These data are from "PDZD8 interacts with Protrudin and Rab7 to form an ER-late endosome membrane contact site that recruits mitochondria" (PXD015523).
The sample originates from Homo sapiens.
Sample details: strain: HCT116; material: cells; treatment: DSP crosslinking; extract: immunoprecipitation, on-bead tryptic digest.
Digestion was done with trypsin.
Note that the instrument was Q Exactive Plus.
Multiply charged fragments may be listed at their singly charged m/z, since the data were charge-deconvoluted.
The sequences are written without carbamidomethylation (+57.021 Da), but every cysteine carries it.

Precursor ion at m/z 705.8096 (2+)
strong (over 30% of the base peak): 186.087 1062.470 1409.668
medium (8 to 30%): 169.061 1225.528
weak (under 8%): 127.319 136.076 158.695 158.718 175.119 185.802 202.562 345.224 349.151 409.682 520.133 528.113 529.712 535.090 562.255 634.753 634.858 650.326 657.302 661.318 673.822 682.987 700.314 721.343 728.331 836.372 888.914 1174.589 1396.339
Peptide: GQYPEDSSSDGLR (99%)
Mods: none
Monoisotopic mass: 1409.6059 Da
Precursor error: -0.9 ppm
Cleavages seen: 6 of 12
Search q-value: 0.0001
Precursor neutral mass: 1409.605 Da
Annotation: {"immonium Y": 136.08, "b2-NH3": 169.06, "y1": 175.12, "b2": 186.09, "y3": 345.22, "b3": 349.15, "y8-H2O²⁺": 409.68, "y7": 721.34, "y8": 836.37, "y10": 1062.47, "y11": 1225.53}